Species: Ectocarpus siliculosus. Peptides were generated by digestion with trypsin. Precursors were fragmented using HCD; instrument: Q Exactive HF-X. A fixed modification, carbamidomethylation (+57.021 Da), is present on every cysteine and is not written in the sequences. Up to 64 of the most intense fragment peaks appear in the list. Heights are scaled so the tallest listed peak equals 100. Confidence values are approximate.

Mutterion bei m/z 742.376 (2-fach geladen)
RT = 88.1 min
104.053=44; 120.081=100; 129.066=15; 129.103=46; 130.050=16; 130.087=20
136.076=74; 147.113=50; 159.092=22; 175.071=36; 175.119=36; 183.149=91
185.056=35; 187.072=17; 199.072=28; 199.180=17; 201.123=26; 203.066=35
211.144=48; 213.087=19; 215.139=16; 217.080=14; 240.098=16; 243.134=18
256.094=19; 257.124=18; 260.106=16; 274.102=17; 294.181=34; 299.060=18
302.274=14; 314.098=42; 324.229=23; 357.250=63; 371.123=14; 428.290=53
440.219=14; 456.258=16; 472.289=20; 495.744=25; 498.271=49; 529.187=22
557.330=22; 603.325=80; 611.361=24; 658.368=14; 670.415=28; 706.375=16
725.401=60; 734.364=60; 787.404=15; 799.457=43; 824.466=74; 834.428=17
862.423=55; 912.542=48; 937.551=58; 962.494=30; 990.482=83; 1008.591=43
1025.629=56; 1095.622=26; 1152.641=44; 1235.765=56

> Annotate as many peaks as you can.
147.113 -> y1 +K; 294.181 -> y2 +F; 498.271 -> y4 +GF; 611.361 -> y5 +L; 725.401 -> y6 +N; 824.466 -> y7 +V; 937.551 -> y8 +L; 1008.591 -> y9 +A; 1095.622 -> y10 +S; 1152.641 -> y11 +G; 203.066 -> b2 +DS; 129.103 -> y1-H2O; 130.087 -> y1-NH3; 185.056 -> b2-H2O; 314.098 -> b3-H2O; 371.123 -> b4-H2O; 529.187 -> b6-H2O; 175.071 -> a2; 256.094 -> internal-SEG-H2O; 274.102 -> internal-SEG; 120.081 -> imm. F

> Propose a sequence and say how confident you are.
DSEGSALVNLGFFK (prob. 99%)
Probable second peptide in the scan: ARDIFMQQPILLELEAPIK, 3+, precursor 742.42. Ions: 357.250 -> y3; 428.290 -> y4; 456.258 -> b4; 557.330 -> y5; 603.325 -> b5; 670.415 -> y6; 734.364 -> b6; 799.457 -> y7; 862.423 -> b7; 912.542 -> y8; 990.482 -> b8; 1025.629 -> y9; 1235.765 -> y11